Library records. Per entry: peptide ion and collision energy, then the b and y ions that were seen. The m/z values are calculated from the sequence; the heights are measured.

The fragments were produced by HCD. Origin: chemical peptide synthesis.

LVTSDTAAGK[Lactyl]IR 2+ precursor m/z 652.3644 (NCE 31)
175.119, int 548 = y1 / 213.160, int 31 = b2 / 288.203, int 208 = y2 / 314.207, int 648 = b3 / 401.239, int 724 = b4 / 452.248, int 31 = y8++ / 488.319, int 227 = y3 / 495.764, int 38 = y9++ /
516.266, int 161 = b5 / 545.341, int 826 = y4 / 616.378, int 40 = y5 / 688.351, int 16 = b7 / 816.410, int 17 = b9 / 903.489, int 583 = y8 / 990.521, int 999 = y9

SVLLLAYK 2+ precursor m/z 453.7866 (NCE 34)
147.113, int 623 = y1 / 187.108, int 802 = b2 / 300.192, int 153 = b3 / 310.176, int 863 = y2 / 381.213, int 686 = y3 / 413.276, int 27 = b4 / 494.297, int 765 = y4 / 607.381, int 497 = y5 /
720.465, int 999 = y6

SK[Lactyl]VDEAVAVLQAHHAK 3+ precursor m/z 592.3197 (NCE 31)
147.113, int 188 = y1 / 218.150, int 42 = y2 / 288.155, int 999 = b2 / 355.209, int 158 = y3 / 387.224, int 371 = b3 / 402.727, int 81 = y7++ / 487.780, int 270 = y9++ / 492.268, int 66 = y4 /
537.314, int 69 = y10++ / 563.305, int 225 = y5 / 631.293, int 77 = b5 / 637.354, int 261 = y12++ / 691.363, int 111 = y6 / 694.868, int 20 = y13++ / 702.330, int 356 = b6 / 744.402, int 156 = y14++ /
804.448, int 543 = y7 / 872.436, int 107 = b8 / 903.516, int 261 = y8 / 971.504, int 23 = b9 / 974.553, int 381 = y9 / 1073.621, int 110 = y10 / 1144.659, int 15 = y11

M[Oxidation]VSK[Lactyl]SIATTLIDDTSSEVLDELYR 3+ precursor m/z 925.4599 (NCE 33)
175.119, int 395 = y1 / 247.111, int 348 = b2 / 334.143, int 134 = b3 / 338.182, int 418 = y2 / 367.691, int 78 = b6++ / 403.210, int 134 = b7++ / 451.266, int 398 = y3 / 453.734, int 25 = b8++ /
454.248, int 28 = y7++ / 504.258, int 16 = b9++ / 534.259, int 225 = b4 / 560.800, int 45 = b10++ / 580.309, int 794 = y4 / 617.342, int 48 = b11++ / 621.291, int 150 = b5 / 695.336, int 848 = y5 /
734.375, int 230 = b6 / 782.892, int 92 = b14++ / 805.412, int 239 = b7 / 808.420, int 999 = y6 / 884.436, int 17 = y15++ / 906.460, int 80 = b8 / 907.488, int 875 = y7 / 1007.508, int 88 = b9 /
1036.531, int 455 = y8 / 1120.592, int 71 = b10 / 1123.563, int 882 = y9 / 1210.595, int 819 = y10 / 1233.676, int 49 = b11 / 1311.643, int 360 = y11 / 1426.670, int 318 = y12 / 1541.697, int 728 = y13 /
1654.781, int 205 = y14 / 1767.865, int 26 = y15

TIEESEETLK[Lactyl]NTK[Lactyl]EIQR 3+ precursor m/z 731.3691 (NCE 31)
175.119, int 860 = y1 / 208.634, int 12 = y3++ / 215.139, int 999 = b2 / 303.178, int 579 = y2 / 344.182, int 414 = b3 / 416.262, int 460 = y3 / 423.738, int 57 = y6++ / 473.224, int 124 = b4 /
545.304, int 747 = y4 / 560.256, int 49 = b5 / 580.817, int 215 = y8++ / 616.798, int 30 = b10++ / 637.359, int 40 = y9++ / 689.299, int 123 = b6 / 724.344, int 60 = b12++ / 745.420, int 499 = y5 /
752.404, int 76 = y11++ / 818.341, int 129 = b7 / 846.468, int 462 = y6 / 860.442, int 14 = y13++ / 919.389, int 128 = b8 / 960.511, int 898 = y7 / 989.484, int 58 = y15++ / 1009.494, int 32 = b16++ /
1160.627, int 284 = y8 / 1273.711, int 13 = y9 / 1374.759, int 35 = y10 / 1447.680, int 20 = b12

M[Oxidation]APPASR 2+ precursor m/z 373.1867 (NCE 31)
175.119, int 34 = y1 / 215.624, int 45 = y4++ / 219.080, int 196 = b2 / 262.151, int 4 = y2 / 264.150, int 643 = y5++ / 299.669, int 3 = y6++ / 316.133, int 24 = b3 / 333.188, int 21 = y3 /
430.241, int 348 = y4 / 527.294, int 999 = y5 / 598.331, int 76 = y6

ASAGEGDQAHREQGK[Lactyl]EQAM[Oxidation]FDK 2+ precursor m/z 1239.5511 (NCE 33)
147.113, int 481 = y1 / 159.076, int 550 = b2 / 287.135, int 999 = b4 / 416.178, int 545 = b5 / 1209.524, int 575 = b12

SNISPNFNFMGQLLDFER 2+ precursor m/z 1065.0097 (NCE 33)
175.119, int 277 = y1 / 202.082, int 999 = b2 / 304.162, int 126 = y2 / 315.166, int 281 = b3 / 402.198, int 139 = b4 / 451.230, int 647 = y3 / 566.257, int 280 = y4 / 613.294, int 51 = b6 /
679.341, int 225 = y5 / 760.362, int 62 = b7 / 792.425, int 305 = y6 / 864.414, int 150 = y14++ / 920.484, int 108 = y7 / 977.505, int 895 = y8 / 1108.546, int 756 = y9 / 1255.614, int 598 = y10 /
1369.657, int 648 = y11 / 1516.725, int 306 = y12 / 1630.768, int 144 = y13 / 1727.821, int 794 = y14 / 1814.853, int 181 = y15

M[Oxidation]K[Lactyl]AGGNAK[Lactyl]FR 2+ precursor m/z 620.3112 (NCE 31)
175.119, int 311 = y1 / 322.187, int 145 = y2 / 348.159, int 494 = b2 / 419.196, int 442 = b3 / 476.217, int 43 = b4 / 522.303, int 93 = y3 / 546.793, int 13 = y9++ / 593.341, int 31 = y4 /
707.383, int 60 = y5 / 764.405, int 213 = y6 / 821.426, int 769 = y7 / 892.464, int 999 = y8 / 918.435, int 17 = b8 / 1092.580, int 8 = y9